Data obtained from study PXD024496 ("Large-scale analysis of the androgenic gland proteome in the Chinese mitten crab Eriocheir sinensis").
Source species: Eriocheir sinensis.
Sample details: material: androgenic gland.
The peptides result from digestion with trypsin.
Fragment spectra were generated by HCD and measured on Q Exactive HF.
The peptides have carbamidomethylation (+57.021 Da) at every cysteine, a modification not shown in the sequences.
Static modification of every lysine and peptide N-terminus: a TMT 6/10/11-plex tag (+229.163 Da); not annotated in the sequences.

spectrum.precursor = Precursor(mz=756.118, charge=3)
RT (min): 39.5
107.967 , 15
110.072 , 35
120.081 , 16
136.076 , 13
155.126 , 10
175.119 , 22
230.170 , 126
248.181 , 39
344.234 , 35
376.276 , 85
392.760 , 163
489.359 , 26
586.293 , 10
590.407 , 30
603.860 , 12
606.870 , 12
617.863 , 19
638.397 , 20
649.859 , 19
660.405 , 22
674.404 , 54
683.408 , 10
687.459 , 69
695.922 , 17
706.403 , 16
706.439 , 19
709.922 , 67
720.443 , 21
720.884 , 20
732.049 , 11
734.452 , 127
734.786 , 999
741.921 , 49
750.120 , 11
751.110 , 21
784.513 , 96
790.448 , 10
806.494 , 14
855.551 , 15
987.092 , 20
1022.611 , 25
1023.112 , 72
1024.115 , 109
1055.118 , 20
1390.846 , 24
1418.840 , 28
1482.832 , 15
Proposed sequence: M[Oxidation]QKEITALAPPTIK and a sodium ion in place of a proton (+21.982 Da), position not fixed by the fragments
Estimated probability: 0.90
From protein: Skeletal muscle actin 1 (ActSK1, A0A0B5J9E4)
Precursor neutral mass: 2265.332 Da
Identified fragments: 230.170 intact tag, 344.234 y4²⁺, 376.276 y1, 392.760 y5²⁺, 489.359 y2, 590.407 y3, 649.859 b7²⁺, 687.459 y4, 706.403 b8²⁺, 734.786 prec-CH4SO³⁺, 741.921 b9²⁺, 750.120 prec-H2O³⁺, 784.513 y5, 790.448 b10²⁺, 855.551 y6, 1418.840 b9-CH4SO, 1482.832 b9